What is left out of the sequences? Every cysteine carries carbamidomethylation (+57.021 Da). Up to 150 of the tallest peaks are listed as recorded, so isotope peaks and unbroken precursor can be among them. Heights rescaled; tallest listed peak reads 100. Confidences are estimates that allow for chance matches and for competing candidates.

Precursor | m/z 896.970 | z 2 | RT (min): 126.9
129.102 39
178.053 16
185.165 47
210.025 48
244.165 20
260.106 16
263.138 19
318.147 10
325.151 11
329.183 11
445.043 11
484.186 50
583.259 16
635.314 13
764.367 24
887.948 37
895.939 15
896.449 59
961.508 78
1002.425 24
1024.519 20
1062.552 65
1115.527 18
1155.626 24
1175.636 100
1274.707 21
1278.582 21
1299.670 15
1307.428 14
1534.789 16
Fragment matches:
m/z 961.508: y8
m/z 1062.552: y9 +T
m/z 1175.636: y10 +L
m/z 1274.707: y11 +V
m/z 260.106: b2 +QM
Proposed peptide: QMSATVLTPNIVEFSR, 90%
Calculated monoisotopic mass: 1791.9189 Da; Bonds covered: 5 of 15; Protein match: ATP-dependent (S)-NAD(P)H-hydrate dehydratase (R107.2, P32740); Order taken from the database: Q1-M2, S3-T5, P9-R16

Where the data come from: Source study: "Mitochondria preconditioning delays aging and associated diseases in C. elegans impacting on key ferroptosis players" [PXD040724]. The sample was sourced from Caenorhabditis elegans. Sample details: material: whole worms; extract: tryptic digest of worm lysate. Enzymatic digestion was performed using trypsin. The instrument in this experiment was Q Exactive.